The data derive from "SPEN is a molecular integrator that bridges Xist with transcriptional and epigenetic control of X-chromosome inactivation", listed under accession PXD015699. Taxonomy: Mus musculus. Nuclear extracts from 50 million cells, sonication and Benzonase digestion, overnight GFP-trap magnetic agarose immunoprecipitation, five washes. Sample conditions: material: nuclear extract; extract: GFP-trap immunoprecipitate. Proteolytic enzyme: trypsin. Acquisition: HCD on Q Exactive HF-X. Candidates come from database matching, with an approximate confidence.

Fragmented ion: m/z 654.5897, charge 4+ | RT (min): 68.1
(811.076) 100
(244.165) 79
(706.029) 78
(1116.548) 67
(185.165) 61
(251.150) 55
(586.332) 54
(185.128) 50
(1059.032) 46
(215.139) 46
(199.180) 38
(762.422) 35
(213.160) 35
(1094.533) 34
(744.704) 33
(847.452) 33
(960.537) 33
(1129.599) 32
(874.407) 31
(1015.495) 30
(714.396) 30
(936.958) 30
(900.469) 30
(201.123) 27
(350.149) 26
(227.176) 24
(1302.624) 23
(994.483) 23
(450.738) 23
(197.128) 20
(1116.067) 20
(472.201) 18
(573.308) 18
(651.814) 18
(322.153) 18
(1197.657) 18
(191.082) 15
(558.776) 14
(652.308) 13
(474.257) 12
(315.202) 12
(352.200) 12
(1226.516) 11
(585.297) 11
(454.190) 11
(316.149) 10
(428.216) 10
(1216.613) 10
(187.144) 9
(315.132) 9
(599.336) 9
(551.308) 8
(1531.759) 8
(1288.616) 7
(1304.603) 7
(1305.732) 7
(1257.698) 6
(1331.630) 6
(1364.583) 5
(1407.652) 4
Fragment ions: b2 = 185.128, y2 = 244.165, y3 = 315.202, internal TVD = 316.149, y7^2+ = 450.738, y9^2+ = 558.776, y10^2+ = 651.814, y17^3+ = 706.029, y6 = 714.396, y20^3+ = 811.076, y7 = 900.469, y8 = 1015.495, y9 = 1116.548, y10 = 1302.624
Rank 1: AITVDPIRGNLYWTDWNREAPK (strong)
Modifications: none; Molecular formula: C119H179N33O34; Monoisotopic mass: 2614.3292 Da; Error: +0.2 ppm; Intensity explained: 36%; Cleavages seen: 9 of 21; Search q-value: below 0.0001; Neutral mass: 2614.330 Da; Stretches of unproven order: A1-I2, T3-D5, P6-Y12, N17-E19, P21-K22